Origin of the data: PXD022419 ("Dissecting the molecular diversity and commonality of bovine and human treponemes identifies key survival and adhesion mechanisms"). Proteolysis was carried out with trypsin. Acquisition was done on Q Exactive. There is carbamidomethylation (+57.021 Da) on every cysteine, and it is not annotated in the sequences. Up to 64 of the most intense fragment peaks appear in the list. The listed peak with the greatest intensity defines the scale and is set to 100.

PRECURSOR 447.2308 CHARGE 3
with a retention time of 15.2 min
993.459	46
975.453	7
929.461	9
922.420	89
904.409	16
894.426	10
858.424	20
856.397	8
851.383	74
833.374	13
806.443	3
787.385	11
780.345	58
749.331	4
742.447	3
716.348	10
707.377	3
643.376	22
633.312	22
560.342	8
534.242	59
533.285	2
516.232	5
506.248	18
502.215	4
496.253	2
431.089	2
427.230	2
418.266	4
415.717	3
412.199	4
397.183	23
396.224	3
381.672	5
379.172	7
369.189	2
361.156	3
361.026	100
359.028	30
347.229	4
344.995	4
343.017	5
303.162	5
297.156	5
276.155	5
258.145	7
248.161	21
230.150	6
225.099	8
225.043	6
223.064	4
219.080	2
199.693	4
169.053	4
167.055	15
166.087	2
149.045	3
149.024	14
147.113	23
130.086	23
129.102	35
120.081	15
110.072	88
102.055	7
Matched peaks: 922.420 = b9, 110.072 = immonium H, 851.383 = b8, 534.242 = b5, 780.345 = b7, 993.459 = b10, 129.102 = y1-H2O, 130.086 = y1-NH3, 397.183 = b4, 147.113 = y1, 643.376 = y7-CH4SO, 633.312 = b6, 248.161 = y2, 858.424 = b9-CH4SO, 506.248 = a5, 904.409 = b9-H2O, 833.374 = b8-H2O, 787.385 = b8-CH4SO, 894.426 = a9, 716.348 = b7-CH4SO, 929.461 = b10-CH4SO, 560.342 = y6, 225.099 = b2, 975.453 = b10-H2O, 379.172 = b4-H2O, 230.150 = y2-H2O, 381.672 = b7-H2O 2+, 516.232 = b5-H2O, 347.229 = y3, 418.266 = y4, 742.447 = y8-CH4SO, 707.377 = y7, 806.443 = y8, 361.156 = int M[Oxidation]AAA, 369.189 = a4, 219.080 = int M[Oxidation]A
Candidate: HSTAHVM[Oxidation]AAAVTK - secure, 99%
Molecular formula: C56H94N18O18S
Calculated monoisotopic mass: 1338.6714 Da
Matched intensity: 74%
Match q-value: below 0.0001
From protein: Threonine--tRNA ligase (thrS, A0A0B7GZ01)
Protein positions: 14-26
Residues the ladder does not order: H1-S2, T3-A4